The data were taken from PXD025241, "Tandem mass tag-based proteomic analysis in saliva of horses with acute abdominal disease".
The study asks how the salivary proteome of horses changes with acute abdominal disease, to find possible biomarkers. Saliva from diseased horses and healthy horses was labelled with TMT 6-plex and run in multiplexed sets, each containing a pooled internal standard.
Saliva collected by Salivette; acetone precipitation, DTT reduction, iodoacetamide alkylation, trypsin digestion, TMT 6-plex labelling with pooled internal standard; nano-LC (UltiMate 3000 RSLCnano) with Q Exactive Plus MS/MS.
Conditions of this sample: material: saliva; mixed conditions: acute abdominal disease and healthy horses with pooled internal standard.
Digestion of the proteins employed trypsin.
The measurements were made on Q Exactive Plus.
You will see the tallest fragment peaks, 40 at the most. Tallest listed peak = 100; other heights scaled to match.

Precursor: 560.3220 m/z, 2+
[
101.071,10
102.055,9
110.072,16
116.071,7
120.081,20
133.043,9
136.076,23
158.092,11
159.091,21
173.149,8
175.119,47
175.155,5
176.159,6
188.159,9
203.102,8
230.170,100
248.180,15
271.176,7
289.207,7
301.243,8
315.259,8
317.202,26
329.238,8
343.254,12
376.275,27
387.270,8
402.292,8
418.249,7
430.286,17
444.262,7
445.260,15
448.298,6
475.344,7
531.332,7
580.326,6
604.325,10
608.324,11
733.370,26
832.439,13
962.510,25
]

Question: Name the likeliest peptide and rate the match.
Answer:
#1 (tmt)-STWEVIR (confidence 99%)

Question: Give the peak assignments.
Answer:
- tag ion, 230.170
- y1, 175.119
- b1, 317.202
- b4, 733.370
- W immonium, 159.091
- b5, 832.439
- y1-NH3, 158.092
- b3, 604.325
- E immonium, 102.055
- y3, 387.270
- a1, 289.207
- y2-NH3, 271.176
- b2, 418.249

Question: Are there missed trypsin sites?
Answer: There are none.

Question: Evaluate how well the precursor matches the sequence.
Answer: Theory gives m/z 560.3216; the error is then +0.7 ppm.

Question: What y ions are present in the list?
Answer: y1 and y3.